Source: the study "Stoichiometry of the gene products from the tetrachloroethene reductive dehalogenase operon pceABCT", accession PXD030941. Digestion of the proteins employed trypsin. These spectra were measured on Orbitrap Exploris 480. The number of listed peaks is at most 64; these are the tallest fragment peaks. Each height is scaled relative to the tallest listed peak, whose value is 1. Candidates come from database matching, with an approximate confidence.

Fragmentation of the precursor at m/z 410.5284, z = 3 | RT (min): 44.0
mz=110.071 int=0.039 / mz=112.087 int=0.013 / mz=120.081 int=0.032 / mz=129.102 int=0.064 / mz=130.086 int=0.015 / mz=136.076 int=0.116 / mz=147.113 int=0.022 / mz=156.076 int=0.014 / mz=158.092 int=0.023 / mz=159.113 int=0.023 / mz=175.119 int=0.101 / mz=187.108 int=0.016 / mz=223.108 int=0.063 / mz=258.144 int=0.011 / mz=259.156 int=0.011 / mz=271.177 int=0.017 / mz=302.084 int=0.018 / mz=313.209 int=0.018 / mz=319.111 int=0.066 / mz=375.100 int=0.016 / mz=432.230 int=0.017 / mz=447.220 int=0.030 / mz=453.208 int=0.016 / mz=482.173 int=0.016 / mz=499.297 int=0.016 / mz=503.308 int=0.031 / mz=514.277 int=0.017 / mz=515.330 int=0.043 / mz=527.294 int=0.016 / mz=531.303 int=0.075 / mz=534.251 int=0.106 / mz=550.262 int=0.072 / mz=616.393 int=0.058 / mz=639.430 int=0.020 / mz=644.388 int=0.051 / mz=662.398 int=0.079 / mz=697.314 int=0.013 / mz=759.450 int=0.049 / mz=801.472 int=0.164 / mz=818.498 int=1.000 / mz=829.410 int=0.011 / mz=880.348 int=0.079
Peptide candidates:
* EHYHLPYDR (confidence 0.90)
Modified residues: none; Chemical formula: C56H76N16O16; Theoretical neutral mass: 1228.5625 Da; Mass error: +0.7 ppm; Intensity explained: 14%; Observed mass: 1228.563 Da
Matched peaks: 110.071 = H immonium, 112.087 = R-NH3 immonium, 136.076 = Y immonium, 158.092 = y1-NH3, 175.119 = y1, 453.208 = y3, 550.262 = y4
Likely interfering peptide: RFGAVLR/2 at m/z 409.75, with 515.330 = y5, 531.303 = b5, 644.388 = b6, 662.398 = y6